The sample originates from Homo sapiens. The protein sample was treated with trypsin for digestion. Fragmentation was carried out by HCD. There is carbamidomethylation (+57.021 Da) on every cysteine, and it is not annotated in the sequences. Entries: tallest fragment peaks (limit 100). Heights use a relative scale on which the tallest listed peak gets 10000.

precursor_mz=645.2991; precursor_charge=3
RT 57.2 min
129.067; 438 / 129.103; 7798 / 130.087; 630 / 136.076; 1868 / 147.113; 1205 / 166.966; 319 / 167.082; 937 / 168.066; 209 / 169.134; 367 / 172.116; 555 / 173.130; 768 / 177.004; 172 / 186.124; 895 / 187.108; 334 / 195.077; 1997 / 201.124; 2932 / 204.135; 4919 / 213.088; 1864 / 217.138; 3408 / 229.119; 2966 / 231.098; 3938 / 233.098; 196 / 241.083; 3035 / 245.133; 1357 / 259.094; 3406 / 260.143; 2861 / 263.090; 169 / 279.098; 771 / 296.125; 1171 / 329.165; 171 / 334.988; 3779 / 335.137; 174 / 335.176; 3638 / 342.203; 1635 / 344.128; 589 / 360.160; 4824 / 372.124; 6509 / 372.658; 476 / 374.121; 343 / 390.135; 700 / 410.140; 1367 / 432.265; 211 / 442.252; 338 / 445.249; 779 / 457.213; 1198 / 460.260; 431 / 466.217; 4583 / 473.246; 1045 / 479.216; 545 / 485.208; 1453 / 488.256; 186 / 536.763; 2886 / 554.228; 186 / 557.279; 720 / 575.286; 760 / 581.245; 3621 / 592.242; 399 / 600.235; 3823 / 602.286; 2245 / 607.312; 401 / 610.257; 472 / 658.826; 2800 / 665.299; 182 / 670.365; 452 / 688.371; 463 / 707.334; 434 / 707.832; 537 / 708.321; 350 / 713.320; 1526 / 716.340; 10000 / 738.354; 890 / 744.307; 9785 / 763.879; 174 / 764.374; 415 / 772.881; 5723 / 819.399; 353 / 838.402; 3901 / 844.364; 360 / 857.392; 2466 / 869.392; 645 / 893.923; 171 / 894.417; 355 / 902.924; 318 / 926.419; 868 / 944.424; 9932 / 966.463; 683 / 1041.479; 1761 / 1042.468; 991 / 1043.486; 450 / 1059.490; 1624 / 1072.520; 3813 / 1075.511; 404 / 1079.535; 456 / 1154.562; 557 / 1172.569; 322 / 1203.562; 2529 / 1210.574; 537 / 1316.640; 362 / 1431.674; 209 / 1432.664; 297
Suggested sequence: EEMLDIMKSIYDMMGK - 99%
PTMs: none
Monoisotopic mass: 1932.8705 Da
Error: +2.6 ppm
Matched intensity: 83%
Cleavages seen: 15 of 15
Source protein: A-type potassium channel modulatory protein KCNIP2 (KCNIP2, Q9NS61)
Observed mass: 1932.875 Da
Stretches of unproven order: none
Interpreted peaks: 716.34 = y12++ | 944.42 = y8 | 744.31 = y6 | 129.10 = y1-H2O | 372.12 = b3-H2O | 772.88 = y13++ | 204.14 = y2 | 360.16 = int. MLD | 466.22 = y4 | 231.10 = a2 | 838.40 = y14++ | 600.24 = b5-H2O | 1072.52 = y9 | 335.18 = y3 | 581.25 = y5 | 217.14 = int. ML-CO | 259.09 = b2 | 241.08 = b2-H2O | 229.12 = int. LD | 201.12 = int. SI | 536.76 = y9++ | 260.14 = int. MK | 658.83 = y11++ | 1203.56 = y10 | 857.39 = y7 | 602.29 = y10++ | 136.08 = Imm-Y | 342.20 = int. LDI | 1059.49 = b9-H2O | 713.32 = b6-H2O | 485.21 = b4-H2O | 410.14 = int. YDM | 245.13 = int. ML | 147.11 = y1 | 473.25 = int. MLDI | 186.12 = y2-H2O | 926.42 = y8-H2O | 279.10 = int. YD | 173.13 = int. SI-CO | 390.14 = b3 | 130.09 = y1-NH3 | 479.22 = int. SIYD | 707.83 = y12-NH3++ | 372.66 = y6++ | 707.33 = y12-H2O++ | 460.26 = int. IMKS | 764.37 = y13-NH3++ | 1316.64 = y11 | 844.36 = b7-H2O | 894.42 = y15-NH3++ | 187.11 = y2-NH3 | 1172.57 = b10-H2O | 902.92 = y15++ | 1431.67 = y12 | 488.26 = int. DIMK | 763.88 = y13-H2O++ | 893.92 = y15-H2O++ | 263.09 = int. MM